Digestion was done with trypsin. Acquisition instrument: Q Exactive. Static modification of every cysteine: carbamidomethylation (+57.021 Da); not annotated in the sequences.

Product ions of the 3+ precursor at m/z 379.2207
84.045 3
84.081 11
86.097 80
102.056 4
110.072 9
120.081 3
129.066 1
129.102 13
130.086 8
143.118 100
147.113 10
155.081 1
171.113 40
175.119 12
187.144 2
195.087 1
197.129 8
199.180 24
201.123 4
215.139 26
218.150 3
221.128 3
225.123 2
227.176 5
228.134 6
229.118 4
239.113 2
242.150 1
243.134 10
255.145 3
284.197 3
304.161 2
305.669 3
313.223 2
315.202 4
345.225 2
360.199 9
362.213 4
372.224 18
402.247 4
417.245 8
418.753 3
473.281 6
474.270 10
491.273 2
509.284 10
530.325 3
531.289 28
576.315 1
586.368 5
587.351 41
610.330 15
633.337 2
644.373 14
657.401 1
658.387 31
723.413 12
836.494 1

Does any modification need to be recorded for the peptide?
No.

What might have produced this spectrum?
AVELLTHGPAK, 99%

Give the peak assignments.
immonium E-H2O	84.05
immonium K-NH3	84.08
immonium L/I	86.10
immonium E	102.06
immonium H	110.07
y1-H2O	129.10
y1-NH3	130.09
a2	143.12
y1	147.11
int(GP)	155.08
b2	171.11
int(LT-CO)	187.14
int(HG)	195.09
int(LT-H2O)	197.13
int(LL-CO)	199.18
y2-NH3	201.12
int(LT)	215.14
y2	218.15
int(EL-H2O)	225.12
int(LL)	227.18
int(VE)	229.12
int(TH)	239.11
int(EL)	243.13
y5++	255.15
y6++	305.67
y3	315.20
y7++	362.21
y4	372.22
y8++	418.75
y9-H2O++	474.27
y5	509.28
y6	610.33
y7	723.41
y8	836.49